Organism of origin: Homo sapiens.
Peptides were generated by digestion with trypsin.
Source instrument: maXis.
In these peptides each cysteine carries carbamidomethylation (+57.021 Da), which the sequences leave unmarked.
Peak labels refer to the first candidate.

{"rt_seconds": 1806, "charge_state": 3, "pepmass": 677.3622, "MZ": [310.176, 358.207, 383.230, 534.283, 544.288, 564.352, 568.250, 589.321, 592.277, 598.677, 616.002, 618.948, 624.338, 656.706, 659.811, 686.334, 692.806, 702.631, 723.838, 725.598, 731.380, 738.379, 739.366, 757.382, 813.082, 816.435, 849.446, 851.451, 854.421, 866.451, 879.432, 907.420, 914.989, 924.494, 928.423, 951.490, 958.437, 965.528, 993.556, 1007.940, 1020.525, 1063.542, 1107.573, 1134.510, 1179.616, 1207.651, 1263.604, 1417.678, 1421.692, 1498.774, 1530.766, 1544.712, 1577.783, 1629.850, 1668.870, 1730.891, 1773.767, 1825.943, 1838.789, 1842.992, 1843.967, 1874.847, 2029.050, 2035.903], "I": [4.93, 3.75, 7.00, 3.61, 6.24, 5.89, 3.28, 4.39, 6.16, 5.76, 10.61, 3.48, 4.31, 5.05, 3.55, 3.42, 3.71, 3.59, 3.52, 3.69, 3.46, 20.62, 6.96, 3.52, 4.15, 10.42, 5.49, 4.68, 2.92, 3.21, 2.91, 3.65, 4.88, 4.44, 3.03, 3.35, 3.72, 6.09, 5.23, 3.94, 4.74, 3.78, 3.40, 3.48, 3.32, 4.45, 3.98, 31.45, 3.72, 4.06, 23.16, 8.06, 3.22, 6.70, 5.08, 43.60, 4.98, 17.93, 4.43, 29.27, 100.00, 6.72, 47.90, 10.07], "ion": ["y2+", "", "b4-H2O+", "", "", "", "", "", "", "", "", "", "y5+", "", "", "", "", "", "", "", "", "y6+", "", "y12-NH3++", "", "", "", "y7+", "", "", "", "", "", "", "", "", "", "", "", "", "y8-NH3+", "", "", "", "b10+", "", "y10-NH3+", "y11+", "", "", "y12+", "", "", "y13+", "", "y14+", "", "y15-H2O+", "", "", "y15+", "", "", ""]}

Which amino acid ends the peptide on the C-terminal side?
Lysine, symbol K.

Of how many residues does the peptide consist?
17 residues.

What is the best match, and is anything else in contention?
#1 SVLTVLHQDWLNGKEYK (prob. 99%)

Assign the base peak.
m/z: 1843.967 | Ion: y15+ | Description: the last 15 residues (LTVLHQDWLNGKEYK), charge 1+

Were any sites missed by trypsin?
The count is 1, after K14.

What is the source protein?
Immunoglobulin gamma-1 heavy chain (P0DOX5), residues 306 to 322 (shared; other genes: 3).